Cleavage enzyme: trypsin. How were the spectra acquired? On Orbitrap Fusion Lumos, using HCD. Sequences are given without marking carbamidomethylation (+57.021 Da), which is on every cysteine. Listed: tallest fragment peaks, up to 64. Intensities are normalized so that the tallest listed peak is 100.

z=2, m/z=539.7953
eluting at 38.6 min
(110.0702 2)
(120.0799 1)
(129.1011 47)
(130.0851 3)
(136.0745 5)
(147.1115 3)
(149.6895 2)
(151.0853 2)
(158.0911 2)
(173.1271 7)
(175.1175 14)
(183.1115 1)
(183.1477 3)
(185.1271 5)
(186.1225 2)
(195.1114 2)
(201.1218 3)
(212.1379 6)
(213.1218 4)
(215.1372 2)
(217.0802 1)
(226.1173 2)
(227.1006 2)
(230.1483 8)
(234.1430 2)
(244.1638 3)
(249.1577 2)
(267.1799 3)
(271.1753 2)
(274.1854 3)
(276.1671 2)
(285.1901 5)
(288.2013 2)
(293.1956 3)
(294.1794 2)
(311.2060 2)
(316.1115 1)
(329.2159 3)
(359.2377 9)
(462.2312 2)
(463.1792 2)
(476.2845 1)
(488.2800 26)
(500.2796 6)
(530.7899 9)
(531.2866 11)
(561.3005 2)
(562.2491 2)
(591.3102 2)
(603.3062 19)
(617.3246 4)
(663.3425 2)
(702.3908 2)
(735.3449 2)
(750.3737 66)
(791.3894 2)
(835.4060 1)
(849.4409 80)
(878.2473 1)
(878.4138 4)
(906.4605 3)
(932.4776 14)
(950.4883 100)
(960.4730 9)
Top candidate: KFTVEDAIR, 60%; or KFTVDEAIR, 35%
Two adjacent residues could be the other way round.
Precursor neutral mass: 1077.576 Da
Fragment assignments (top candidate):
950.4883,y8
603.3062,y5
175.1175,y1
932.4776,y8-H2O
531.2866,precursor-NH3^2
530.7899,precursor-H2O^2
359.2377,y3
791.3894,b7
288.2013,y2
271.1753,y2-NH3
276.1671,b2
158.0911,y1-NH3
316.1115,int. EDA
120.0799,imm(F)
476.2845,b4